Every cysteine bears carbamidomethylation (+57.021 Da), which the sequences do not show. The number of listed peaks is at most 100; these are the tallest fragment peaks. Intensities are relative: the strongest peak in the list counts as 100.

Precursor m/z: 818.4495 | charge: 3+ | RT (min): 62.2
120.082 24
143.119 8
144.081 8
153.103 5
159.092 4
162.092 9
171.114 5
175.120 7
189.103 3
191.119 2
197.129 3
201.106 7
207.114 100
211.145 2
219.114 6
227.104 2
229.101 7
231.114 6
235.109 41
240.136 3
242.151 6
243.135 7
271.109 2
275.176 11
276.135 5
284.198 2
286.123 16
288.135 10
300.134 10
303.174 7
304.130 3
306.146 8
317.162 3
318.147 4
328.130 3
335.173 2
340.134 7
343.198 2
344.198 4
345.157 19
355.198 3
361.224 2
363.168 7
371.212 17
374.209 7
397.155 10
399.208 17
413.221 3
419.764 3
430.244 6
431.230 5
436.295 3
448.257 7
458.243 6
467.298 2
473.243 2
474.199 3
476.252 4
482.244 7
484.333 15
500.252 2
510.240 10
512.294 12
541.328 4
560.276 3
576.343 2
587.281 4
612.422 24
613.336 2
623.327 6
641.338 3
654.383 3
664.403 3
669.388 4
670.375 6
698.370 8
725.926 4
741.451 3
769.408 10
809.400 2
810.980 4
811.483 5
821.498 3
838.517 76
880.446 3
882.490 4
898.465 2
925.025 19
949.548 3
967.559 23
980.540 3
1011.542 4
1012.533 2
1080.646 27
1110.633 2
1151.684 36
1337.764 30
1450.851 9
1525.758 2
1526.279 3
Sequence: SFAGLEPMGLLWALEPEKPLVR
Certainty: 0.99
Modified residues: none | Chemical formula: C115H181N27O30S | Theoretical neutral mass: 2452.3188 Da | Precursor mass error: +3.2 ppm | Bonds covered: 14 of 21 | Observed mass: 2452.327 Da
Interpreted peaks: imm(F) at 120.082 | int. GL-CO at 143.119 | imm(W) at 159.092 | int. GL at 171.114 | y1 at 175.120 | int. FA-CO at 191.119 | int. PM-CO at 201.106 | a2 at 207.114 | int. PL at 211.145 | int. FA at 219.114 | int. EP at 227.104 | int. PM at 229.101 | b2 at 235.109 | int. AGL at 242.151 | int. LE at 243.135 | int. FAG at 276.135 | int. GLL at 284.198 | int. PMG at 286.123 | b3-H2O at 288.135 | b3 at 306.146 | a4 at 335.173 | b4-H2O at 345.157 | int. PEK at 355.198 | b4 at 363.168 | int. PMGL at 399.208 | y7^2 at 419.764 | a5 at 448.257 | b5-H2O at 458.243 | y4-NH3 at 467.298 | b5 at 476.252 | int. WALE at 500.252 | int. PMGLL at 512.294 | y10^2 at 576.343 | b6-H2O at 587.281 | y5 at 612.422 | int. PEKPLV at 664.403 | y11^2 at 669.388 | int. PMGLLW at 698.370 | y12^2 at 725.926 | y14^2 at 810.980 | y14^2 isotope at 811.483 | y7-NH3 at 821.498 | y7 at 838.517 | y16^2 at 925.025 | y8-H2O at 949.548 | y8 at 967.559 | y17-H2O^2 at 980.540 | y9 at 1080.646 | y10 at 1151.684 | y11 at 1337.764 | y12 at 1450.851

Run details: The sample is from Homo sapiens. Fragment ions were generated by HCD.